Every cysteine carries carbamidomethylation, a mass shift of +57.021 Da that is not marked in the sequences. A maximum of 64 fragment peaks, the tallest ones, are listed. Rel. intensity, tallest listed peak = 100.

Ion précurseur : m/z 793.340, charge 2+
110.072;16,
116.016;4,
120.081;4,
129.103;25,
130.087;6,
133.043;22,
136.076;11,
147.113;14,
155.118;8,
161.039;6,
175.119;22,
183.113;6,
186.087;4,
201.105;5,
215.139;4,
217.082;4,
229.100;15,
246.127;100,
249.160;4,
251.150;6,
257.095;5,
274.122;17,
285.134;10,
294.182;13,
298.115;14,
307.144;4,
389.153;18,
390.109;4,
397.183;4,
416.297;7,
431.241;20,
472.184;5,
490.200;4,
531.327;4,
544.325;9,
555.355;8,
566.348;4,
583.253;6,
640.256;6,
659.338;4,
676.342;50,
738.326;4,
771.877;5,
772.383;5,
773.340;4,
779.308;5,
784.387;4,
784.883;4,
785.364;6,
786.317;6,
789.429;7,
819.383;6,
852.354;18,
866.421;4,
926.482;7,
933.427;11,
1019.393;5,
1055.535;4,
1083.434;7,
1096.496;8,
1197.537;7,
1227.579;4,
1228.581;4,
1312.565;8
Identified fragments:
  246.127 a2
  129.103 y1-H2O
  133.043 a1
  431.241 y3
  389.153 b3
  274.122 b2
  110.072 imm(H)
  147.113 y1
  294.182 y2
  136.076 imm(Y)
  933.427 y7
  285.134 int HF
  544.325 y4
  1096.496 y8
  1312.565 y10
  1197.537 y9
  130.087 y1-NH3
  251.150 int LH
  819.383 y6
  472.184 b4-H2O
  390.109 int NCD
  490.200 b4
  120.081 imm(F)
  217.082 int DT
Suggested sequence: CLDTYNCDLHFK
Reliability: 99%
Modified residues: only the fixed ones
Chemical formula: C68H100N18O22S2
Theoretical neutral mass: 1584.6701 Da
Intensity explained: 54%
From protein: Heterogeneous nuclear ribonucleoprotein U (HNRNPU, Q00839)
Residues: 289-300
Species: Homo sapiens
Neutral mass: 1584.665 Da
Order not fixed by the main ion series: C1-L2, C7-D8

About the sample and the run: Sample origin: Homo sapiens. Recorded for this sample: material: lung tissue; clinical group: lung squamous cell carcinoma tumor; method: label-free LC-MS/MS, Q Exactive, basic reversed-phase fractionation; fraction: bRPLC fraction 12. Peptide fragmentation: HCD.